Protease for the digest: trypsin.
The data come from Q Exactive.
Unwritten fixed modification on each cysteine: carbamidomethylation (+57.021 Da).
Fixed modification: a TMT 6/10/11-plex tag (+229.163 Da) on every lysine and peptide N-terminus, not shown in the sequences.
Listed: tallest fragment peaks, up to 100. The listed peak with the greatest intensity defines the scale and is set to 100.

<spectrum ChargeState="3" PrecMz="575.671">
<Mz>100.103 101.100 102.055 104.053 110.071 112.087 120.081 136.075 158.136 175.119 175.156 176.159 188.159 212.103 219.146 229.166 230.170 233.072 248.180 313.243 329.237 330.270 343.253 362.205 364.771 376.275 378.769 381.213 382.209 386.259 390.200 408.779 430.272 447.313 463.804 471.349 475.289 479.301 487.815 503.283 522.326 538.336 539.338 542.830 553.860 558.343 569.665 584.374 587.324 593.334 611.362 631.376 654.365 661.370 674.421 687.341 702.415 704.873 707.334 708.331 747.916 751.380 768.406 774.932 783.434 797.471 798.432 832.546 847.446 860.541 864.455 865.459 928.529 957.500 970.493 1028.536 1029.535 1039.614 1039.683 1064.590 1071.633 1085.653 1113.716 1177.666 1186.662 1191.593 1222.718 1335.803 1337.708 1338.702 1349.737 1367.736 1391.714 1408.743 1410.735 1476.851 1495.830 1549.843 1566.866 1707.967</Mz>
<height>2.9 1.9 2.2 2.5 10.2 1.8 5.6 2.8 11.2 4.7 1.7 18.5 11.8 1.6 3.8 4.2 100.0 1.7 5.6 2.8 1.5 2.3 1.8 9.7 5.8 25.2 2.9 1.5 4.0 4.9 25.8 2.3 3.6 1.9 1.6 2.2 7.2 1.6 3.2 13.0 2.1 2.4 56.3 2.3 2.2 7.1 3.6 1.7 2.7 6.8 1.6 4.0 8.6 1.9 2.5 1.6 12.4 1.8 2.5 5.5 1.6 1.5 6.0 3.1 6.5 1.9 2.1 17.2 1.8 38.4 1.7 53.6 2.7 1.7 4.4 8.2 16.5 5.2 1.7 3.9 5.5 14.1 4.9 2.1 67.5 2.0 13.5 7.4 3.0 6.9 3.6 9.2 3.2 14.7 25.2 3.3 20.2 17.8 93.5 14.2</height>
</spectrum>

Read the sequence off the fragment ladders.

The 3+ precursor at m/z 575.671 corresponds to a neutral mass of 1723.991 Da.

y fragments, read from the C-terminus, starting with one water and one proton (19.018):
y1 376.275: +357.257 = K(+229.16)
y2 539.338: +163.063 = Y
y3 654.365: +115.027 = D
y4 768.406: +114.041 = N
y5 865.459: +97.053 = P
y6 1222.718: +357.259 = K(+229.16)
y7 1335.803: +113.085 = L/I
The last y ion falls 389.20 short of MH+, which corresponds to C(+57.02) with the terminal +229.16

In the b series, reading runs from the N-terminus and begins at a proton (1.007):
b1 390.200: +389.193 = C(+57.02) with the terminal +229.16
b2 503.283: +113.083 = L/I
b3 860.541: +357.258 = K(+229.16)
b5 1071.633: +211.092 = a gap (could be N + P, in either order)
b6 1186.662: +115.029 = D
b7 1349.737: +163.075 = Y
From the last b ion to the whole peptide (MH+ - H2O): 357.25 = K(+229.16)

The peptide assignment is CIKPNDYK, for which the calculated mass is 1723.990 Da. The mass differences alone cannot distinguish L from I.

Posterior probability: 99%
Fragment matches:
| m/z | ion |
|---|---|
| 136.075 | Y immonium |
| 230.170 | whole tag |
| 362.205 | a(1) |
| 376.275 | y(1) |
| 390.200 | b(1) |
| 475.289 | a(2) |
| 479.301 | b(4)++ |
| 503.283 | b(2) |
| 539.338 | y(2) |
| 569.665 | p-H2O+++ |
| 654.365 | y(3) |
| 751.380 | y(4)-NH3 |
| 768.406 | y(4) |
| 832.546 | a(3) |
| 847.446 | y(5)-H2O |
| 860.541 | b(3) |
| 865.459 | y(5) |
| 1071.633 | b(5) |
| 1186.662 | b(6) |
| 1222.718 | y(6) |
| 1335.803 | y(7) |
| 1349.737 | b(7) |